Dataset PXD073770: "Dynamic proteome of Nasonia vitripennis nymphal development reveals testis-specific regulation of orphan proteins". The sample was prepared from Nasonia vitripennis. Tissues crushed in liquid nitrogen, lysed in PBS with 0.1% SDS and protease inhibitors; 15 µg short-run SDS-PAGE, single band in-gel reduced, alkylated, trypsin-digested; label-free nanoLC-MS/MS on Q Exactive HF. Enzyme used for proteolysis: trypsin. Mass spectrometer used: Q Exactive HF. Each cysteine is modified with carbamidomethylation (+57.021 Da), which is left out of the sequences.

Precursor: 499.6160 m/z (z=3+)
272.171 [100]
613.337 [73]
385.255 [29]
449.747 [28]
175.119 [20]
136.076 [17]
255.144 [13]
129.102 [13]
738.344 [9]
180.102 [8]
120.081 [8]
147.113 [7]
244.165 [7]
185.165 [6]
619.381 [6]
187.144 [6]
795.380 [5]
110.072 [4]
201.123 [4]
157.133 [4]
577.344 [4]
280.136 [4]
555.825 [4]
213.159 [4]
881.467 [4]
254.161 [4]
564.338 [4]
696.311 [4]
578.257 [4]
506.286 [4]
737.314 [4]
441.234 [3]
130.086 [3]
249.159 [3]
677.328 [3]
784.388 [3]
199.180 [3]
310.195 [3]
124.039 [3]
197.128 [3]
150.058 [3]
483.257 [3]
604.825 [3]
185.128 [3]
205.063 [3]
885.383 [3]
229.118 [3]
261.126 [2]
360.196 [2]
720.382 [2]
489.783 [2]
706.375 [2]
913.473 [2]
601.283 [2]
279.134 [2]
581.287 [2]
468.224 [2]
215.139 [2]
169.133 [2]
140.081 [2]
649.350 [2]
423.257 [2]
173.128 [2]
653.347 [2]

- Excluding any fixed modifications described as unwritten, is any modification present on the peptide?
  No, nothing to report.

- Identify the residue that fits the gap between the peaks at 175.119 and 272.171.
  Measured gap 97.052 versus residue mass 97.053: a match to proline (P).

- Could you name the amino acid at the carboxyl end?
  That is arginine (R).

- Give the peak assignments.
  175.12 (y1), 272.17 (y2), 254.16 (b4²⁺), 449.75 (b7²⁺), 506.29 (b8²⁺), 555.83 (b9²⁺), 613.34 (b10²⁺), 255.14 (y2-NH3), 653.35 (b5-NH3), 881.47 (b7-NH3), 441.23 (b7-NH3²⁺), 604.83 (b10-NH3²⁺), 185.17 (internal IV-CO), 201.12 (internal ID-CO), 213.16 (internal IV), 229.12 (internal ID), 136.08 (immonium Y)

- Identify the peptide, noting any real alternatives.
  RRPPYIDIVDPR
ID confidence: very strong